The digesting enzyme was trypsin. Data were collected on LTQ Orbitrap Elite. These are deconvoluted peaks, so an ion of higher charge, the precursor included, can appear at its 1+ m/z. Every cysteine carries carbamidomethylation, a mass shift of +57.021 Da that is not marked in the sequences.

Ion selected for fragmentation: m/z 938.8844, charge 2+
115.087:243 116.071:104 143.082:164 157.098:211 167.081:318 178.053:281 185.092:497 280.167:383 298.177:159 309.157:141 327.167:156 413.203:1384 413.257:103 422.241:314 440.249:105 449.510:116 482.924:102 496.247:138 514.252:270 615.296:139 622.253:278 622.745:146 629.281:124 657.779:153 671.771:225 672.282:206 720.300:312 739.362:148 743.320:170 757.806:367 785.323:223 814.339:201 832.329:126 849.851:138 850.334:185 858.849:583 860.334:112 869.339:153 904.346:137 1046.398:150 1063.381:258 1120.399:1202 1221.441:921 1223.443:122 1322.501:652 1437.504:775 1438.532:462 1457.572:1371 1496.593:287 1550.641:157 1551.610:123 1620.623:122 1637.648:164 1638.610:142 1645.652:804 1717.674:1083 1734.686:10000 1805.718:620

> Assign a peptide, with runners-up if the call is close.
AAPSLDTTGCCNHVDGMA
Confidence in the match: very strong

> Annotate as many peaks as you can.
115.087 is a2, 143.082 is b2, 157.098 is int. PS-CO, 167.081 is int. PS-H2O, 185.092 is int. PS, 280.167 is int. PSL-H2O, 298.177 is int. PSL, 309.157 is b4-H2O, 327.167 is b4, 413.203 is int. PSLD, 422.241 is b5-H2O, 440.249 is b5, 514.252 is int. PSLDT, 615.296 is int. PSLDTT, 629.281 is y6, 739.362 is b8-H2O, 743.320 is y7, 858.849 is y16-H2O++, 1063.381 is y9, 1120.399 is y10, 1221.441 is y11, 1322.501 is y12, 1437.504 is y13, 1620.623 is y15-NH3, 1637.648 is y15, 1717.674 is y16-NH3, 1734.686 is y16, 1805.718 is y17

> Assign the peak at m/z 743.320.
The ion y7 gives the peak at m/z 743.320; it corresponds to the last 7 residues (NHVDGMA), charge 1+.

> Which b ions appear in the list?
b2, b4 and b5.

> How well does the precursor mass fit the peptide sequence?
We calculate m/z 938.8848, so the error is -0.4 ppm.